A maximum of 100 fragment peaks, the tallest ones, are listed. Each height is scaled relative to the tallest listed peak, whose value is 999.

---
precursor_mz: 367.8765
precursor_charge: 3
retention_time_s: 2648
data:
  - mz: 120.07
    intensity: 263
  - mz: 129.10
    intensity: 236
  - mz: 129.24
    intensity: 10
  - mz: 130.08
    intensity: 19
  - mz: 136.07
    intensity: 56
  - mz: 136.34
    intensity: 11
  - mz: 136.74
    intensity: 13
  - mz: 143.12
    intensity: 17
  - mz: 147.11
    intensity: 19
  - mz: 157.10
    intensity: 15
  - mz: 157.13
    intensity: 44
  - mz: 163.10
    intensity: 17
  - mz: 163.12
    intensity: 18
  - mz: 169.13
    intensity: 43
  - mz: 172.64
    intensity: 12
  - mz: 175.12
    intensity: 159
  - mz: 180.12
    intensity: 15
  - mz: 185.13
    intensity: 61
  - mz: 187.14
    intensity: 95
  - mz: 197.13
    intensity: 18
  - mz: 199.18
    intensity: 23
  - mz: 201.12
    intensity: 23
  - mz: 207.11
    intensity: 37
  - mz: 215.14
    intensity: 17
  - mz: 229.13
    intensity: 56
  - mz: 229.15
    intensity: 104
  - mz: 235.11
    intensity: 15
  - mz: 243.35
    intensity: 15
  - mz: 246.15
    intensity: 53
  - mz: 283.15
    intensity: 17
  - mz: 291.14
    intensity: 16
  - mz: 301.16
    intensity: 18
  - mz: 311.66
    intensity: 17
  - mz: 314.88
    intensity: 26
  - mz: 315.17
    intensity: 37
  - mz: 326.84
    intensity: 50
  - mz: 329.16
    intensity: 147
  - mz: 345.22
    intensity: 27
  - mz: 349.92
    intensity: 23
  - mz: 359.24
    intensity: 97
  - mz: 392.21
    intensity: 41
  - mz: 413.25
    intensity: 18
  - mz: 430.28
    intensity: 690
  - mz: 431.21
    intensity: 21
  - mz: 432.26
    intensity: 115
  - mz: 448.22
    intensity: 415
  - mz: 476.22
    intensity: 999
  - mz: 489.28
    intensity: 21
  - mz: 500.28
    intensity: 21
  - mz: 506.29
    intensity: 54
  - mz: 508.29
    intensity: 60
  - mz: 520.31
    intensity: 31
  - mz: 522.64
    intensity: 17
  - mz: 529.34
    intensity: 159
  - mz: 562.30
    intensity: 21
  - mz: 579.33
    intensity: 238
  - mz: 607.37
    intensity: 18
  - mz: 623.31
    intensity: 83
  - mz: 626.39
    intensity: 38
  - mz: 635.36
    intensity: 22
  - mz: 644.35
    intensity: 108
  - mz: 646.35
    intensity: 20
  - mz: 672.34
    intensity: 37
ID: RN[Deamidated]GFPVALAR, probability 98%
Elemental formula: C49H80N16O13 | Monoisotopic mass: 1100.6091 Da | Precursor error: -1.3 ppm | Share of listed intensity explained: 61% | Protein: Myeloperoxidase (MPO, P05164) | Position in protein: 219-228 | Measured neutral mass: 1100.608 Da | Residues the ladder does not order: R1-G3
Interpreted peaks:
m/z 476.22: b4
m/z 430.28: y4
m/z 448.22: a4
m/z 175.12: y1
m/z 529.34: y5
m/z 329.16: b3
m/z 644.35: a6
m/z 359.24: y3
m/z 185.13: internal AL
m/z 229.13: y2-NH3
m/z 246.15: y2
m/z 157.13: internal AL-CO
m/z 169.13: internal PV-CO
m/z 626.39: y6
m/z 672.34: b6
m/z 301.16: a3
m/z 197.13: internal PV
m/z 413.25: y4-NH3
m/z 180.12: y3++

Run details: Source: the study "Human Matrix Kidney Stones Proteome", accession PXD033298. Taxonomy: Homo sapiens. Proteomic characterisation of human kidney matrix stones to describe their protein composition. Three stones from patients with nephrolithiasis were each analysed in up to three technical replicate LC-MS/MS runs, without a comparison group. Sample conditions: material: kidney matrix stone; clinical group: nephrolithiasis; extract: guanidine HCl/EDTA protein extract, tryptic digest. The proteins had been digested by trypsin. Instrument of acquisition: Orbitrap Fusion.